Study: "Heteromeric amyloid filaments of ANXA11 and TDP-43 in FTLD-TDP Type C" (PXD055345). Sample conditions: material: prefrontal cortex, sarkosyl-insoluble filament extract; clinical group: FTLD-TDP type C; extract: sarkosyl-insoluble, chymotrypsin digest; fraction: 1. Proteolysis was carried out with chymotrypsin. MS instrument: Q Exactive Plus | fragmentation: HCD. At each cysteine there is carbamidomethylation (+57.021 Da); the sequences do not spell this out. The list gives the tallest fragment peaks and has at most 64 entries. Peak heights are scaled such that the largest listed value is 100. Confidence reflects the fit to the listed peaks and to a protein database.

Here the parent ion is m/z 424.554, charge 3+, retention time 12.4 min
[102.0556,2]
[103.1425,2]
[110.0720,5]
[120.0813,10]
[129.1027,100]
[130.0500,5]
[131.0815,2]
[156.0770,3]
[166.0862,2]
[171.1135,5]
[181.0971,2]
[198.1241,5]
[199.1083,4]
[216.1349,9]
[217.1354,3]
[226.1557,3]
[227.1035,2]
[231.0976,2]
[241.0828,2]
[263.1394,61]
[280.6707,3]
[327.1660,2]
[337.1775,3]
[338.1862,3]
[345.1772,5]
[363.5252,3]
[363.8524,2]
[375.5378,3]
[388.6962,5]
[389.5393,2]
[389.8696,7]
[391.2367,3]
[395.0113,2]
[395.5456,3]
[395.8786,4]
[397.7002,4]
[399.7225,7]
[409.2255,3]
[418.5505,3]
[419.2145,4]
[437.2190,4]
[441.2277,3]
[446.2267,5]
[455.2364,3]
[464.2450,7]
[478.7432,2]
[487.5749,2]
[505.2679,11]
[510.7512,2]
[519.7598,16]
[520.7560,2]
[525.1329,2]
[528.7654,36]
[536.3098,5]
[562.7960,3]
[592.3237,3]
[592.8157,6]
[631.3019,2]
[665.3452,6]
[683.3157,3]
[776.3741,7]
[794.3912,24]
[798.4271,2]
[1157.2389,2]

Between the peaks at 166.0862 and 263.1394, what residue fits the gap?
The spacing comes out at 97.0532. That corresponds to proline (P), residue mass 97.0528.

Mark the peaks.
m/z 166.0862: y1 +F
m/z 263.1394: y2 +P
m/z 391.2367: y3 +K
m/z 399.7225: y7(2+)
m/z 464.2450: y8(2+) +E
m/z 528.7654: y9(2+) +E
m/z 592.8157: y10(2+) +K
m/z 395.5456: y10(3+)
m/z 216.1349: b2 +SK
m/z 345.1772: b3 +E
m/z 505.2679: b9(2+)
m/z 455.2364: y8-H2O(2+)
m/z 519.7598: y9-H2O(2+)
m/z 198.1241: b2-H2O
m/z 199.1083: b2-NH3
m/z 327.1660: b3-H2O
m/z 418.5505: p-H2O(3+)
m/z 226.1557: internal-KP
m/z 102.0556: immonium E
m/z 110.0720: immonium H
m/z 120.0813: immonium F
m/z 395.8786: y10(3+) isotope

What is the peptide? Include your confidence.
* SKEEGGRHKPF, probability 99%